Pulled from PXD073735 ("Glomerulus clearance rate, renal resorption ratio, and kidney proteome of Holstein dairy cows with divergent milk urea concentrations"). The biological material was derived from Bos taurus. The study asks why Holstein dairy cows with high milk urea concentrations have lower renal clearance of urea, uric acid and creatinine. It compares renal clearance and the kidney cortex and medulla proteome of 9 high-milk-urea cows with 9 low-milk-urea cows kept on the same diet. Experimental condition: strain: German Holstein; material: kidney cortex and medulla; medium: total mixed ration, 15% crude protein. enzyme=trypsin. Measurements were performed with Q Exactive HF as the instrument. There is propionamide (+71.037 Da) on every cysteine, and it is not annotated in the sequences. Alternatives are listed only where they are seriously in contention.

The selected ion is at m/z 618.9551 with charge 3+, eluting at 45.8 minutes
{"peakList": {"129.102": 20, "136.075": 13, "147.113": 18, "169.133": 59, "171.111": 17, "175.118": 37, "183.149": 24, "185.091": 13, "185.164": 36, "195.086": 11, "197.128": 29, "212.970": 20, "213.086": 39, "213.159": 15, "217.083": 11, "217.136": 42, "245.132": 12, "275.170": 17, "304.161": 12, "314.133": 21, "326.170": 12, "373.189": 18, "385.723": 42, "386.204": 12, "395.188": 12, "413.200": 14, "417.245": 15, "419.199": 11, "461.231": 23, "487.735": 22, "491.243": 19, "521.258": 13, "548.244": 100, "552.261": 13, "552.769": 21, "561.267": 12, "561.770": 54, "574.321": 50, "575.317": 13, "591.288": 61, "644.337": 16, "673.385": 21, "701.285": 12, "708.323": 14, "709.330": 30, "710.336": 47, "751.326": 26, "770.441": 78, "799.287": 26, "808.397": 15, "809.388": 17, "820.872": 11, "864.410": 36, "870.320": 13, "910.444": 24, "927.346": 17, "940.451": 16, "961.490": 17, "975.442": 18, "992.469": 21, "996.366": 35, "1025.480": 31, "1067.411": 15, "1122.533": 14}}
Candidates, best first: {"[Acetyl]-MEEHTEAGSAPVLGEQK": "confident, 99%"}
Modifications: acetylation on the N-terminus | Chemical formula: C77H123N21O30S | Explained intensity: 25% | Cleavages seen: 10 of 16 | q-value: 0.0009 | From protein: Sodium/glucose cotransporter 2 (SLC5A2, Q6XUI1) | Residues: 1-17 | Neutral mass: 1853.843 Da | Stretches of unproven order: E2-E6, S9-A10, G14-E15
Labelled peaks:
mz,ion
129.102,y(1)-H2O
147.113,y(1)
275.170,y(2)
385.723,y(7)^2
386.204,y(3)-H2O
461.231,y(4)
561.267,y(16)^3
574.321,y(5)
673.385,y(6)
770.441,y(7)
799.287,b(6)
870.320,b(7)
927.346,b(8)
996.366,b(9)-H2O
1067.411,b(10)-H2O